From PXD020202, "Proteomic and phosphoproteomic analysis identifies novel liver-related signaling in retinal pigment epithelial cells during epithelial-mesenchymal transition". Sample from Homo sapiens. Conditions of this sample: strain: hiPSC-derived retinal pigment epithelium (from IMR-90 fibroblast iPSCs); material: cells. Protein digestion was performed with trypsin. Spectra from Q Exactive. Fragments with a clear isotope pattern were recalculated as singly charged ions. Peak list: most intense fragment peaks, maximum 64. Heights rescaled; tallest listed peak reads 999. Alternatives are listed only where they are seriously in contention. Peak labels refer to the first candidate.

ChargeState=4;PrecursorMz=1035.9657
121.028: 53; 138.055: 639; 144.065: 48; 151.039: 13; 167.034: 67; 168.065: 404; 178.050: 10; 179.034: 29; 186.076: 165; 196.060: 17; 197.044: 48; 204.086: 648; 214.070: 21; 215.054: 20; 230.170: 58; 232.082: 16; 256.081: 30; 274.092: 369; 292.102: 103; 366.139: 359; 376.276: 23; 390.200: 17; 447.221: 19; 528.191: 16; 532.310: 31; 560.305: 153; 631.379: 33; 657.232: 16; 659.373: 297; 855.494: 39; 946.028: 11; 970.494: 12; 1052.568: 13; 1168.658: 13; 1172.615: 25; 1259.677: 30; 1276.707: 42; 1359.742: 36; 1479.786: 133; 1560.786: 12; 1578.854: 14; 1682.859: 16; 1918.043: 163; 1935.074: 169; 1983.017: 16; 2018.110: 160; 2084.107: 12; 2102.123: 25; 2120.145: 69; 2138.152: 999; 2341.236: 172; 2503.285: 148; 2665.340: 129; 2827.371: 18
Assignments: 376.276 is y1 +K[+229.1629], 1276.707 is y9, 390.200 is b1 +[+229.1629]-C[+57.0215], 447.221 is b2 +G, 560.305 is b3 +L, 659.373 is b4 +V, 855.494 is b6 +PV, 1168.658 is b9 +LAE, 1259.677 is y9-NH3, 532.310 is a3, 631.379 is a4, 138.055 is HexNAc fragment, 144.065 is HexNAc fragment, 168.065 is HexNAc-2H2O, 186.076 is HexNAc-H2O, 204.086 is HexNAc, 274.092 is NeuAc-H2O, 292.102 is NeuAc, 366.139 is HexHexNAc, 528.191 is Hex2HexNAc, 657.232 is HexHexNAcNeuAc, 1935.074 is Y0, 2138.152 is Y1, 2341.236 is Y2, 2503.285 is Y3, 2665.340 is Y4, 2827.371 is Y5, 230.170 is intact tag
Peptide: [+229.1629]-C[+57.0215]GLVPVLAENYN[+2204.7724]K[+229.1629] as its M+1 isotope (confidence 90%)
Mods: a TMT 6/10/11-plex tag on the N-terminus, carbamidomethylation on C1, an N-glycan of composition HexNAc4Hex5NeuAc2 on N12 and a TMT 6/10/11-plex tag on K13; Formula: C165[13C]8H281N25[15N]2O85S; Matched intensity: 83%; Bond coverage: 7 of 12; Source protein: Serotransferrin (TF, P02787); Species: Homo sapiens